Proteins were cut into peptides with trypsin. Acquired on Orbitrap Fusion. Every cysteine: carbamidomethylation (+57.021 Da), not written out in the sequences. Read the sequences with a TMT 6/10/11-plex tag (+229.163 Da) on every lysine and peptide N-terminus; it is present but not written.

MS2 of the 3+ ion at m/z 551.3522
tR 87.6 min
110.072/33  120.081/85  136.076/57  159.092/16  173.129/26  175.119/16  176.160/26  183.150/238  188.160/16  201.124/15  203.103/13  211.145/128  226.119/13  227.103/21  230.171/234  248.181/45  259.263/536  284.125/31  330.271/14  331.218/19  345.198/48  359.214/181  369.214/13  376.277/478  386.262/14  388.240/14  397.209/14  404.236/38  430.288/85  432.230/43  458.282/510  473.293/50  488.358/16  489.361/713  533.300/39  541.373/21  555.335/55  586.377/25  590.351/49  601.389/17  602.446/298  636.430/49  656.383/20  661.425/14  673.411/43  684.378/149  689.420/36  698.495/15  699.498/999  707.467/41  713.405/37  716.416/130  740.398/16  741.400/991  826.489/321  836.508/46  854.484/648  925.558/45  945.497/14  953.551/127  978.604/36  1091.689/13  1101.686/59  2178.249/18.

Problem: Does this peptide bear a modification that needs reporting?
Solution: No, there is none to report.

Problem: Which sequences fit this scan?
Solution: EVPEGLVPLLK
Chance of being right: 0.99
Runners-up: none

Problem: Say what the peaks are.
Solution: y1 at 376.277; y2 at 489.361; y3 at 602.446; y4 at 699.498; b1 at 359.214; b2 at 458.282; b3 at 555.335; b4 at 684.378; b5 at 741.400; b6 at 854.484; b7 at 953.551; a1 at 331.218; a2 at 430.288; a4 at 656.383; a5 at 713.405; a6 at 826.489; a7 at 925.558; int(PL-CO) at 183.150; int(PL) at 211.145; int(PE) at 227.103; int(PEG) at 284.125; int(PEGL) at 397.209; cleaved tag at 230.171